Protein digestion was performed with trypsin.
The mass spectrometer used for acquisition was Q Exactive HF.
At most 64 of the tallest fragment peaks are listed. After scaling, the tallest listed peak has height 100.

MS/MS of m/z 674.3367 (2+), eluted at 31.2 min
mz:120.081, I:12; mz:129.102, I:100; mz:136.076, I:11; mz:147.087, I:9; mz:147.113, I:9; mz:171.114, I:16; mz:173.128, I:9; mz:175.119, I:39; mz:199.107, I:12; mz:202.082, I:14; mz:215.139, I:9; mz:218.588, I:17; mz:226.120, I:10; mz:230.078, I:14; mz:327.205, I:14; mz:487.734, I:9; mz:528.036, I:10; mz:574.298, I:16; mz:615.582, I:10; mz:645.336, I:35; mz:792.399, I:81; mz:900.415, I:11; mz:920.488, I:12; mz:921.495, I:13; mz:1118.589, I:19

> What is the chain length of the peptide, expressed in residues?
It has 12 residues.

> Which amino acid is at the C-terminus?
Arginine, R.

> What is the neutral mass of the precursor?
The calculation (m/z − 1.00728) × 2 returns 1346.659 Da.

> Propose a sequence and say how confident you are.
1. NDPTKFAGNVER, probability 0.99

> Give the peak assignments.
immonium F = 120.08, internal PT-28 = 171.11, y1 = 175.12, internal PT = 199.11, a2 = 202.08, b2 = 230.08, internal PTK = 327.21, y5 = 574.30, y6 = 645.34, y7 = 792.40, y8 = 920.49, y8 M+1 = 921.50, y10 = 1118.59

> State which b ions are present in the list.
b2.

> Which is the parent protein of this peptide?
NAD dependent epimerase/dehydratase (AFUA_6G13740, Q4WLF2, Aspergillus fumigatus), residues 242 to 253; the same sequence is also encoded elsewhere (other genes: 1).